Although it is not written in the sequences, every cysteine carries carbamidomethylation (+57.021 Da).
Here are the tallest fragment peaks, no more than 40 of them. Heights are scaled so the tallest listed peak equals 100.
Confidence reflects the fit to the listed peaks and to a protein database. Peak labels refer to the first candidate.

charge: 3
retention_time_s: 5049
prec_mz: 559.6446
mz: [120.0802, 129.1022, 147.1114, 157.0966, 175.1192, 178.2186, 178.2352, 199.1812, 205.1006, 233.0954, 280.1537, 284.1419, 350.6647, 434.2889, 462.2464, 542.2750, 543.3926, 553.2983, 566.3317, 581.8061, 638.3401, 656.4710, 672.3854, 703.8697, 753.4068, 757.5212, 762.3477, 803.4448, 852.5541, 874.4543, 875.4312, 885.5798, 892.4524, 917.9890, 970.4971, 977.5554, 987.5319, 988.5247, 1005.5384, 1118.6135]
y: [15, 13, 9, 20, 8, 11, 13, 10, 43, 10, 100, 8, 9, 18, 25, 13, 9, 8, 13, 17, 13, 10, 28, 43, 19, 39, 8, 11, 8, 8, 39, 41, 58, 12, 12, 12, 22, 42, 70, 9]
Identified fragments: y1 +R 175.12 | y3 +WT 462.25 | y4 2+ +P 280.15 | y5 +I 672.39 | b6 566.33 | b10 892.45 | b11 +L 1005.54 | b12 +I 1118.61 | y4-NH3 542.28 | b10-NH3 875.43 | b11-H2O 987.53 | a2 199.18 | internal PW 284.14
Leading candidate: LLGPNAGPDGLIPWTR (prob. 0.90)
Elemental formula: C77H121N21O21
Calculated monoisotopic mass: 1675.9046 Da
Precursor error: +4.4 ppm
Share of listed intensity explained: 46%
From protein: Signal transducer and activator of transcription 1 (Stat1, P42225)
Location: 526-541
Measured neutral mass: 1675.912 Da

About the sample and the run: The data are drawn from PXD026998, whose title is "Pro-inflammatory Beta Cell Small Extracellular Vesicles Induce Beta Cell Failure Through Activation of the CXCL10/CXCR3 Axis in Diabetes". The origin of the sample is Mus musculus. Conditions of this sample: strain: MIN6; material: small extracellular vesicles from beta cells; treatment: pro-inflammatory cytokines. The digesting enzyme was trypsin. How were the spectra acquired? On Orbitrap Fusion Lumos, using HCD.